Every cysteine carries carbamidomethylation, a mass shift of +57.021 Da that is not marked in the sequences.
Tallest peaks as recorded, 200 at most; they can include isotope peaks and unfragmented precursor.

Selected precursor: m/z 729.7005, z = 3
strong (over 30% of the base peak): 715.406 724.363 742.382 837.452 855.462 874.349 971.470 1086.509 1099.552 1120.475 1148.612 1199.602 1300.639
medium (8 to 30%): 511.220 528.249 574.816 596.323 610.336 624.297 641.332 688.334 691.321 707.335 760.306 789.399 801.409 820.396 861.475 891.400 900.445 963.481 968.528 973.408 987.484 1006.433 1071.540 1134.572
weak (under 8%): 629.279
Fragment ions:
y6 691.321
y8 891.400
y9 1006.433
y10 1120.475
b5 528.249
b6 641.332
b7 742.382
b8 855.462
b9 968.528
b5-NH3 511.220
b6-NH3 624.297
b7-H2O 724.363
b8-H2O 837.452
What it could be:
1. IGNNEITILVNDAEKNSDID: 90%
Modifications: none
Molecular formula: C91H151N25O37
Calculated mass: 2186.0703 Da
Error: +4.3 ppm
Intensity explained: 32%
Bonds covered: 9 of 19
Taxon: Arabidopsis thaliana
Neutral mass: 2186.080 Da

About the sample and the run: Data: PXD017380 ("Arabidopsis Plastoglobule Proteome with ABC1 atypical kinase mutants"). Sample organism: Arabidopsis thaliana. Sample details: strain: Col-0; time: 2.5 weeks growth; medium: soil, 16 hour photoperiod. Protein digestion was performed with trypsin. Note that the instrument was Q Exactive.